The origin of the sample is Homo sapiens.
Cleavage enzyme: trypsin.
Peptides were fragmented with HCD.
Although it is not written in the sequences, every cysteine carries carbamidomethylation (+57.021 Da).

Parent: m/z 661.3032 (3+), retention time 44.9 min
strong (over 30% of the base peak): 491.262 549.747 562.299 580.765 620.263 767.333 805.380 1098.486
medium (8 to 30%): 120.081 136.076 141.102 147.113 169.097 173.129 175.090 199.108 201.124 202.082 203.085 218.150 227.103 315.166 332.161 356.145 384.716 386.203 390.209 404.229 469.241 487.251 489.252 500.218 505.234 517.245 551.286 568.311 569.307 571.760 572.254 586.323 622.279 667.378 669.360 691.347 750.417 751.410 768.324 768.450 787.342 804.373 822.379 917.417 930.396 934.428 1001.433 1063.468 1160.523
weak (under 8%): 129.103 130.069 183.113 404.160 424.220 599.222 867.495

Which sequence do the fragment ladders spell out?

The precursor at m/z 661.3032 with charge 3+ has a neutral mass of 1980.888 Da.

y-ion ladder, read starting at the C-terminus, from H2O plus a proton (19.018):
y1 147.113: +128.095 = K
y2 218.150: +71.037 = A
y3 404.229: +186.079 = W
y4 491.262: +87.033 = S
y5 562.299: +71.037 = A
y6 691.347: +129.048 = maybe E
y7 805.380: +114.033 = N
y8 934.428: +129.048 = E
y9 1063.468: +129.040 = E
y10 1160.523: +97.055 = P
Delta mass, final y ion to intact peptide (MH+): 821.37 = an open gap

b series, read from the N-terminus, beginning at a proton (1.007):
b2 203.085: +202.078 = a gap consistent with A + M, or D + S, or T + T
b4 404.160: +201.075 = a gap consistent with N + S
b5 517.245: +113.085 = L/I
b? 822.379: +305.134 = an open gap

So far the sequence reads {202.078}{201.075}L{305.134}PEEN{129.048}ASWAK, with masses in place of the unread parts. L stands for leucine or isoleucine, which have the same mass.

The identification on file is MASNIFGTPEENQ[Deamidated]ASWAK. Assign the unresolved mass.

202.078 Da is MA, whose residues add up to 202.078.
201.075 Da is SN, whose residues add up to 201.075.
305.134 Da is FGT, whose residues add up to 305.138.
129.048 Da is Q[Deamidated], whose residues add up to 129.043.
The peptide's calculated mass is 1980.889 Da.

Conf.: probable, 85%
Alternative assignments: MASNIFGTPEEN[Deamidated]QASWAK [unlikely, 10%]
Peaks accounted for for the first candidate:
120.08  imm F
129.10  y1-H2O
147.11  y1
175.09  a2
199.11  int. TP
201.12  y2-NH3
202.08  int. SN
203.09  b2
218.15  y2
227.10  int. PE
315.17  int. SNI
356.15  int. PEE
386.20  int. ASNI
404.16  b4
404.23  y3
489.25  a5
491.26  y4
500.22  b5-NH3
517.25  b5
562.30  y5
571.76  y10-H2O++
572.25  y10-NH3++
580.77  y10++
622.28  y11-H2O++
691.35  y6
804.37  b8-H2O
805.38  y7
822.38  b8
934.43  y8
1063.47  y9
1160.52  y10